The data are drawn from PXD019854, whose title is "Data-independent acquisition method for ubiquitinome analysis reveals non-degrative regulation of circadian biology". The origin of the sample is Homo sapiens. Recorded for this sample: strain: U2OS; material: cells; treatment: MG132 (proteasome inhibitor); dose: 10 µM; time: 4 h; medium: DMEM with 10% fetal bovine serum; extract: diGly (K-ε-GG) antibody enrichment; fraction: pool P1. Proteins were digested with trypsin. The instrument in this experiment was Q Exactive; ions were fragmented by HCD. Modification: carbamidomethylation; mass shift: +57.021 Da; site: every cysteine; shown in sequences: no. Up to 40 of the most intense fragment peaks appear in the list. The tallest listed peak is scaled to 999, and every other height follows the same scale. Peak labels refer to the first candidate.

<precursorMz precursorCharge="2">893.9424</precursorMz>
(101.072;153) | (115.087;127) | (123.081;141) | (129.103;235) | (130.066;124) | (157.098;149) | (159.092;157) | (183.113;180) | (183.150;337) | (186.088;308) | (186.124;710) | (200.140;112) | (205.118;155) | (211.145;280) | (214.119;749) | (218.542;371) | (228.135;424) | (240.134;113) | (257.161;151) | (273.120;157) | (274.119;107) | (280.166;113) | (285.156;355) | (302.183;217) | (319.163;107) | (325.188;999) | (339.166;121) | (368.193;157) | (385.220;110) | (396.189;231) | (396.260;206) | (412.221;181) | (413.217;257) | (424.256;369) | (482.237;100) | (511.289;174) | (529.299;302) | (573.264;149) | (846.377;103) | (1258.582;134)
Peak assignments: 205.118 is y2 +VS, 319.163 is y3 +N, 529.299 is y5 +PL, 228.135 is b3 +AGV, 285.156 is b4 +G, 413.217 is b5 +Q, 1258.582 is b11, 511.289 is y5-H2O, 396.189 is b5-NH3, 482.237 is b6-H2O, 101.072 is a2, 200.140 is a3, 257.161 is a4, 385.220 is a5, 214.119 is int(GVG), 273.120 is int(GQS), 325.188 is int(PLN), 412.221 is int(NSPL), 424.256 is int(PLNV), 573.264 is int(K[GG]ENS), 159.092 is Imm-W
First choice: AGVGQSWK[GG]ENSPLNVS
Match probability: 0.90
Not ruled out: none close
Modifications: a diglycine remnant of ubiquitin on K8 | Molecular formula: C76H119N23O27 | Error: +3.2 ppm | Explained intensity: 57% | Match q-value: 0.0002 | Source protein: Tissue factor (F3, P13726) | Location: 280-295 | Organism: Homo sapiens | Precursor neutral mass: 1785.870 Da